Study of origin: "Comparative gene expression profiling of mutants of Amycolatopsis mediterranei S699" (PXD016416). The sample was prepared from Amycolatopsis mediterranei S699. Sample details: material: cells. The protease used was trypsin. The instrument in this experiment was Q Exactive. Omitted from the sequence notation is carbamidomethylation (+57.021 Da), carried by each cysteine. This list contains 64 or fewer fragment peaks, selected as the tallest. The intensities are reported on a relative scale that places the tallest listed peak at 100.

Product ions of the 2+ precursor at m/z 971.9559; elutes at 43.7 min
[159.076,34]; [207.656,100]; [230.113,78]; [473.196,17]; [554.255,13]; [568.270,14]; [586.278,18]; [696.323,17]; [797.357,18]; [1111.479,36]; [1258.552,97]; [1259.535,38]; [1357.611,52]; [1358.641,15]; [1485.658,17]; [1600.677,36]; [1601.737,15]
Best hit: TGAIDGAVFDQATAEDYAK
Conf.: probable, 90%
PTMs: none | Molecular formula: C84H127N21O32 | Mass error: +0.8 ppm | Cleavages seen: 9 of 18 | From protein: ABC transporter substrate-binding protein (RAM_46490, A0A9R0P7F7) | Precursor neutral mass: 1941.897 Da | Order taken from the database: T1-G2, G6-A7, D10-A12, A14-K19
Peaks accounted for: 696.323: y6, 797.357: y7, 1111.479: y10, 1258.552: y11, 1357.611: y12, 1485.658: y14, 1600.677: y15, 159.076: b2, 230.113: b3, 586.278: b7, 568.270: b7-H2O